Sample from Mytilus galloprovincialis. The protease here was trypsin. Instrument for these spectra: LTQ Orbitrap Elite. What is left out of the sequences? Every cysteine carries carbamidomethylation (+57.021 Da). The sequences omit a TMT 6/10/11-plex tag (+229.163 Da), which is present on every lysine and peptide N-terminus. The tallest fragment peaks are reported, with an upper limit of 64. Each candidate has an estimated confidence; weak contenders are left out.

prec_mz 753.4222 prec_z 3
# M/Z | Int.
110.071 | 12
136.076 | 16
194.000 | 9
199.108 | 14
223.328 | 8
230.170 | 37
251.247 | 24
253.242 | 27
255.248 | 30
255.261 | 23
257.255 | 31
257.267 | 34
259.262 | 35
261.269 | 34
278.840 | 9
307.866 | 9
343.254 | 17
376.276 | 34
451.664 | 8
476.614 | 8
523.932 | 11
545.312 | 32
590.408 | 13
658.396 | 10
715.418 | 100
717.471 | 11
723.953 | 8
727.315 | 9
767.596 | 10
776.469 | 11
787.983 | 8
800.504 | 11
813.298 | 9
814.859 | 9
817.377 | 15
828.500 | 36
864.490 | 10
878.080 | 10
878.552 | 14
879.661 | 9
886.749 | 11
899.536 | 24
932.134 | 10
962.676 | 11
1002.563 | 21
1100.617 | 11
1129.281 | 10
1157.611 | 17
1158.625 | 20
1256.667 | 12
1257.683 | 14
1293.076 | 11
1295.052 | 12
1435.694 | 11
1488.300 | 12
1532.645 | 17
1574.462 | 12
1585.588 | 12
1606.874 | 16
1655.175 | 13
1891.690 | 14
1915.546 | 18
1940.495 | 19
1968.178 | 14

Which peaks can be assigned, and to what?
y1 +K 376.28 | y3 +TI 590.41 | y5 +GE 776.47 | y7 +PE 1002.56 | b1 +I 343.25 | b3 +SD 545.31 | b4 +L 658.40 | b5 +G 715.42 | b6 +L 828.50 | b7 +A 899.54 | a6 800.50 | intact tag 230.17

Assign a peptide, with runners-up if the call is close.
ISDLGLAEEVPEGETIK
Match confidence: almost certain, 99%